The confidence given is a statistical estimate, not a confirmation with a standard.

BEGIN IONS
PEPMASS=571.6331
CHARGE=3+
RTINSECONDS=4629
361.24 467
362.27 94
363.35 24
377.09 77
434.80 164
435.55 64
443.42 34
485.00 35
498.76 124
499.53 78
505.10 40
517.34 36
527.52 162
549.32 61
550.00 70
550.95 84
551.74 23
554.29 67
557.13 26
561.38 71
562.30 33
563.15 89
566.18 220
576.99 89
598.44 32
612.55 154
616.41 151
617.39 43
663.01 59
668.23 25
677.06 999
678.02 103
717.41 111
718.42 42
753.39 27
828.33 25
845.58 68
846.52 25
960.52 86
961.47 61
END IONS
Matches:
1. [+229.1629]-SVTVHDQGVAEWR (0.99)
PTMs: a TMT 6/10/11-plex tag on the N-terminus
Calculated monoisotopic mass: 1711.8845 Da
Intensity explained: 73%
Backbone bonds with an ion: 9 of 12
From protein: E1 ubiquitin-activating enzyme (uba1, A0A671UQN0)
Protein's organism: Sparus aurata
Neutral mass: 1711.877 Da
Interpreted peaks: 677.06 is b11++, 361.24 is y2, 434.80 is b6++, 527.52 is b8++, 612.55 is b10++, 616.41 is b4, 498.76 is b7++, 717.41 is y6, 362.27 is y2 isotope, 576.99 is b9++, 960.52 is y8, 561.38 is y4, 845.58 is y7, 961.47 is y8 isotope, 549.32 is y9++, 617.39 is b4 isotope, 718.42 is y6 isotope, 517.34 is b3, 562.30 is y4 isotope, 598.44 is b4-H2O, 753.39 is b5, 846.52 is y7 isotope

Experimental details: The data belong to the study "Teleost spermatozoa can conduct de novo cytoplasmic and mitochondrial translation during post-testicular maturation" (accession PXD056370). Sample species: Sparus aurata. Digestion enzyme: trypsin. Peptides were fragmented with CID. Low-resolution MS/MS; allow 0.5 m/z on fragment masses.